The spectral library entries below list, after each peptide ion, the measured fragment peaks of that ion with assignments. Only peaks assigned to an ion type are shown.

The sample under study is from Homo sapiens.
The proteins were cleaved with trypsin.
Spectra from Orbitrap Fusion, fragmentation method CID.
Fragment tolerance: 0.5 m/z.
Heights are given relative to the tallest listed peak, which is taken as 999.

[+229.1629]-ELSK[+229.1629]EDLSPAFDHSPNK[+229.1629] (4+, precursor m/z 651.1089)
490.39=51 y(2)
637.32=118 b(7)^2
657.31=148 y(4)-17
672.72=999 b(14)^3
681.19=197 b(8)^2
712.66=111 y(11)-18^2
721.78=104 y(11)^2
765.28=178 b(10)^2
838.83=105 b(11)^2
896.35=904 b(12)^2
1008.10=31 b(14)^2
Posterior probability: 99%